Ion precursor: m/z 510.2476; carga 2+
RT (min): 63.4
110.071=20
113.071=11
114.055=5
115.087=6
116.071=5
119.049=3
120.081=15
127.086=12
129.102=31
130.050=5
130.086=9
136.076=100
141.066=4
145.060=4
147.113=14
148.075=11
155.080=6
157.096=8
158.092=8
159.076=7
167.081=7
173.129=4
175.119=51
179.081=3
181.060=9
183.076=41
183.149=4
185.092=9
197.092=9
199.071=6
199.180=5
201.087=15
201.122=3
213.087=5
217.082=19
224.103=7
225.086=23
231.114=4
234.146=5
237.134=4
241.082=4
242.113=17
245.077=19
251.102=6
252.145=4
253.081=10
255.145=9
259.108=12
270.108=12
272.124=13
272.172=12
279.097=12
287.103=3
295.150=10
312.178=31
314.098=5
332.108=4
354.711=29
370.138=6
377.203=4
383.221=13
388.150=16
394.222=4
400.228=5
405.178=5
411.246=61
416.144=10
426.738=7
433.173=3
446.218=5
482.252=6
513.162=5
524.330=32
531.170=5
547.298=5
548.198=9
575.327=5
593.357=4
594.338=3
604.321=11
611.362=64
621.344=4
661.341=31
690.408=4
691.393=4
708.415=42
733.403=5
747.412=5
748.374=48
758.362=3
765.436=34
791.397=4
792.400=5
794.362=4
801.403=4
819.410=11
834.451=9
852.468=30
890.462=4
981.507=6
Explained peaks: 175.12 -> y1+; 272.17 -> y2+; 400.23 -> y3+; 547.30 -> y4+; 604.32 -> y5+; 661.34 -> y6+; 748.37 -> y7+; 819.41 -> y8+; 130.05 -> b1+; 201.09 -> b2+; 272.12 -> b3+; 158.09 -> y1-NH3+; 255.15 -> y2-NH3+; 801.40 -> y8-H2O+; 183.08 -> b2-H2O+; 120.08 -> imm(F)
ID: (ac)-SAASGGFQPR
Confidence: confident
Not ruled out: nothing close
PTMs: acetylation on the N-terminus; Matched intensity: 22%; Protein: Ribosomal RNA small subunit methyltransferase NEP1 (Emg1, O35130); Protein positions: 2-11; Taxon: Mus musculus; Observed mass: 1018.481 Da

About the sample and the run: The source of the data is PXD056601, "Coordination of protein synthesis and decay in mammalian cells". This sample is of Mus musculus origin. Protease for the digest: trypsin. Instrument: Orbitrap Exploris 480; fragmentation: HCD.